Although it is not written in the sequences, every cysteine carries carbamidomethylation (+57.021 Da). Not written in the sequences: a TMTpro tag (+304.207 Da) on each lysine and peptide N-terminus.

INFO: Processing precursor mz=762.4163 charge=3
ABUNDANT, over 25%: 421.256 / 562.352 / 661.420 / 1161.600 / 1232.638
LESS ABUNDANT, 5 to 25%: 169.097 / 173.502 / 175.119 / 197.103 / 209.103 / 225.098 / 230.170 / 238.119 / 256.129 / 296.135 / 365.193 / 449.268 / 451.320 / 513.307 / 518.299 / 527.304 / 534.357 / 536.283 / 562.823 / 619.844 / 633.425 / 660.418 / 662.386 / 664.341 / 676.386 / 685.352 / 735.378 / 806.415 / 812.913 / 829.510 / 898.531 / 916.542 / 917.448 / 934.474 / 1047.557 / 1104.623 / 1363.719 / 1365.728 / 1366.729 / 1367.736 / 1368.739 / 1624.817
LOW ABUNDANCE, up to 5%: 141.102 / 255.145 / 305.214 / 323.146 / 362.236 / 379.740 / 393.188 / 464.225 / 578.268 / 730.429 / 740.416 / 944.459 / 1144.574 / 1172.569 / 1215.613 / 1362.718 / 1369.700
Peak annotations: 175.12 (y1 +R), 421.26 (y3 +FV), 536.28 (y4 +D), 664.34 (y5 +Q), 735.38 (y6 +A), 806.42 (y7 +A), 934.47 (y8 +Q), 1047.56 (y9 +L), 1161.60 (y10 +N), 1232.64 (y11 +A), 1369.70 (y12 +H), 685.35 (y12(2+)), 1624.82 (y15 +PAS), 812.91 (y15(2+)), 362.24 (b1 +G), 449.27 (b2 +S), 562.35 (b3 +L), 661.42 (b4 +V), 829.51 (b6 +PA), 916.54 (b7 +S), 527.30 (b8(2+) +H), 562.82 (b9(2+) +A), 619.84 (b10(2+) +N), 676.39 (b11(2+) +L), 740.42 (b12(2+) +Q), 917.45 (y8-NH3), 1144.57 (y10-NH3), 1215.61 (y11-NH3), 898.53 (b7-H2O), 518.30 (b8-H2O(2+)), 534.36 (a3), 633.43 (a4), 141.10 (int PA-CO), 169.10 (int PA), 197.10 (int SH-CO), 209.10 (int HA), 225.10 (int SH), 238.12 (int PAS-H2O), 256.13 (int PAS), 296.14 (int ASH), 323.15 (int HAN), 393.19 (int PASH), 464.23 (int PASHA), 578.27 (int PASHAN), 305.21 (cleaved tag)
Proposed sequence: GSLVPASHANLQAAQDFVR (confidence 99%)
Modified residues: only the fixed ones; Calculated mass: 2284.2249 Da; Error: +1.0 ppm; Matched intensity: 84%; Bond coverage: 16 of 18; Precursor neutral mass: 2284.227 Da; Order taken from the database: P5-A6, F17-V18

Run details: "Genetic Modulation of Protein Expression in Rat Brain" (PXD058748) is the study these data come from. The sample comes from Rattus norvegicus. Sample conditions: material: whole brain. Protease for the digest: trypsin. Spectra from Orbitrap Fusion, fragmentation method HCD.